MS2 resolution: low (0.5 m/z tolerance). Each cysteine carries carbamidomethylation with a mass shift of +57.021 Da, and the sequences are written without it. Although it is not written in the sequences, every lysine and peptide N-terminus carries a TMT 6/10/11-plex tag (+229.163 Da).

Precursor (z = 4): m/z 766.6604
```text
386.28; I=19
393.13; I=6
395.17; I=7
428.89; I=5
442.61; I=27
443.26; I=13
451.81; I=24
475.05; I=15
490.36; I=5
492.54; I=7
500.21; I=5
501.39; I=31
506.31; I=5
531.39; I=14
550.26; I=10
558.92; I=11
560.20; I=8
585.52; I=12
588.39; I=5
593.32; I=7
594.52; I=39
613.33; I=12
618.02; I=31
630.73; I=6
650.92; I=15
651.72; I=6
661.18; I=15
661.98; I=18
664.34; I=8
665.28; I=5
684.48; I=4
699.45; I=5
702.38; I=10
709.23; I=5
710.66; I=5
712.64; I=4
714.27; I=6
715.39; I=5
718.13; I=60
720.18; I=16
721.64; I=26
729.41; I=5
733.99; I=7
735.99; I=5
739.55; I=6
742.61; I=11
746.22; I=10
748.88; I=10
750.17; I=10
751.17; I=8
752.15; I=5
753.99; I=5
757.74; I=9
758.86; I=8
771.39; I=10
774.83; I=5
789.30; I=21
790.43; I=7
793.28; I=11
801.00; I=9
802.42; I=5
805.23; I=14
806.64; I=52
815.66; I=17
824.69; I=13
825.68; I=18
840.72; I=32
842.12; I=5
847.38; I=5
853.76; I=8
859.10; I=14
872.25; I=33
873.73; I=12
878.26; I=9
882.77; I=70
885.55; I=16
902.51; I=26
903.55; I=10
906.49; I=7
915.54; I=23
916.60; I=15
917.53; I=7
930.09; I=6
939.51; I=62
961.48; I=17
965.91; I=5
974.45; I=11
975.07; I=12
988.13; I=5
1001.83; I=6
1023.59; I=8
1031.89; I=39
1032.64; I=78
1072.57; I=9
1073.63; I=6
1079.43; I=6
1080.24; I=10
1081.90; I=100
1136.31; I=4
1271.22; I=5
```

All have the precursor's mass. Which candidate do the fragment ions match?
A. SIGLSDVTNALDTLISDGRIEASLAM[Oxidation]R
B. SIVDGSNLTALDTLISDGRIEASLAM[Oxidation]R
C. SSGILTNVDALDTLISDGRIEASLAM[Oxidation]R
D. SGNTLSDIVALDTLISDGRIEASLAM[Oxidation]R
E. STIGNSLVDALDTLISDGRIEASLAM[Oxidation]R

Candidate E: STIGNSLVDALDTLISDGRIEASLAM[Oxidation]R. Series b and y, matched ions: 24 for A, 23 for B, 25 for C, 27 for D and 29 for E.

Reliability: firm, 99%
Fragment ions: 393.13 -> y3 | 506.31 -> y4 | 593.32 -> y5 | 664.34 -> y6 | 793.28 -> y7 | 906.49 -> y8 | 618.02 -> y11++ | 718.13 -> y13++ | 882.77 -> y16++ | 974.45 -> y18++ | 1031.89 -> y19++ | 1081.90 -> y20++ | 721.64 -> y20+++ | 531.39 -> b3 | 588.39 -> b4 | 702.38 -> b5 | 789.30 -> b6 | 902.51 -> b7 | 501.39 -> b8++ | 594.52 -> b10++ | 815.66 -> b14++ | 872.25 -> b15++ | 915.54 -> b16++ | 1136.31 -> b20++ | 684.48 -> b5-H2O | 771.39 -> b6-H2O | 885.55 -> b7-NH3 | 806.64 -> b14-H2O++ | 665.28 -> y6 iso1 | 790.43 -> b6 iso1 | 903.55 -> b7 iso1